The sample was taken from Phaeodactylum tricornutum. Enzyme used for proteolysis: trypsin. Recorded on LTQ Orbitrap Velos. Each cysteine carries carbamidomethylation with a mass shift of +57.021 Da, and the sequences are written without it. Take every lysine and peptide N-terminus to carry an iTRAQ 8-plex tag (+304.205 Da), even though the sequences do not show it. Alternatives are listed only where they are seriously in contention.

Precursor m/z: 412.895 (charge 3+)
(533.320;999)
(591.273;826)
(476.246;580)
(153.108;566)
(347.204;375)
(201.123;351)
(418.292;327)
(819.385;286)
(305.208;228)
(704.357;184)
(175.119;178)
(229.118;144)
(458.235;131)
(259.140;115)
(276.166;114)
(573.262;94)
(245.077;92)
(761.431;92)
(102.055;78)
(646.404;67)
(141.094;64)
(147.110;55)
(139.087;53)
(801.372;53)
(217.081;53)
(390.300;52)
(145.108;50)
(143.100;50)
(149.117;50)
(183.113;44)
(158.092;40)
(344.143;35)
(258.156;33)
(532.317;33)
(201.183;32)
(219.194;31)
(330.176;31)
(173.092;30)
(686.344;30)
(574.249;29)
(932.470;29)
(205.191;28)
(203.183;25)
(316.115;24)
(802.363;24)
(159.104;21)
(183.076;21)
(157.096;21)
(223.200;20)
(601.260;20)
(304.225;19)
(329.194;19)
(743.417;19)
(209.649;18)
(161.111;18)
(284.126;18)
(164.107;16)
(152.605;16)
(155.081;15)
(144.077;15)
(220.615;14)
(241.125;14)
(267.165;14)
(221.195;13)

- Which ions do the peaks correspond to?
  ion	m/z
b2+	533.32
y5+	591.27
y4+	476.25
y3+	347.20
int. DL-CO	201.12
b1+	418.29
y7+	819.39
y6+	704.36
y1+	175.12
int. DL	229.12
y4-H2O+	458.24
y2-NH3+	259.14
y2+	276.17
y5-H2O+	573.26
int. DE	245.08
b4+	761.43
imm(E)	102.06
b3+	646.40
y7-H2O+	801.37
int. DE-CO	217.08
a1+	390.30
y1-NH3+	158.09
int. DLD	344.14
y2-H2O+	258.16
y3-NH3+	330.18
int. AT	173.09
y6-H2O+	686.34
y5-NH3+	574.25
int. DEA	316.12
y7-NH3+	802.36
y3-H2O+	329.19
b4-H2O+	743.42
int. AT-H2O	155.08

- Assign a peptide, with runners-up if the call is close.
  IDLDEATR (99%)

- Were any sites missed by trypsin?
  No.